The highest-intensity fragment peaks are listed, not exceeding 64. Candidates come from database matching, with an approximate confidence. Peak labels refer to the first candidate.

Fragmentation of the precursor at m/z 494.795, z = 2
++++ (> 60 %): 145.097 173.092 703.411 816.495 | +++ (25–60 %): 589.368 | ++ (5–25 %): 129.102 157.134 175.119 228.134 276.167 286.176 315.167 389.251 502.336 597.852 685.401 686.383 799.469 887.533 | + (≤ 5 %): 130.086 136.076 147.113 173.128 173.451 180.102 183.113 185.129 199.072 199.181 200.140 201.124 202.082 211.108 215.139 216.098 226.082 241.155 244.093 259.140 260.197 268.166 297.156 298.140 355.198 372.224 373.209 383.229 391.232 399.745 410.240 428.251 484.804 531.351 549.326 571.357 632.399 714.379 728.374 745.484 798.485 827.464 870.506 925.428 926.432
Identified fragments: y6 (703.411), y7 (816.495), a2 (145.097), b2 (173.092), y5 (589.368), y3 (389.251), y4 (502.336), y1 (175.119), y6-NH3 (686.383), y7-NH3 (799.469), y8 (887.533), y2 (276.167), internal LN (228.134), internal AL-CO (157.134), internal LNS (315.167), b3 (286.176), y6-H2O (685.401), internal AL (185.129), y3-NH3 (372.224), internal SL-H2O (183.113), b3-H2O (268.166), y2-NH3 (259.140), internal LN-CO (200.140), internal LNS-H2O (297.156), y5-H2O (571.357), y7-H2O (798.485), y7-H2O++ (399.745), internal NS (202.082), internal LT (215.139), internal SL (201.124), internal SL-CO (173.128), y8-NH3 (870.506), internal LNSL (428.251)
Possible sequences: {"TALNSLLTR": 0.99}
Elemental formula: C42H77N13O14
Calculated monoisotopic mass: 987.5713 Da
Cleavages seen: 8 of 8
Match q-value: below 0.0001
Species: Sulfurospirillum multivorans
Neutral mass: 987.575 Da

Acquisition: The study's record names Sulfurospirillum multivorans and Sulfurospirillum cavolei NBRC 109482. Cleavage enzyme: trypsin. Run on Orbitrap Fusion, fragmented with HCD.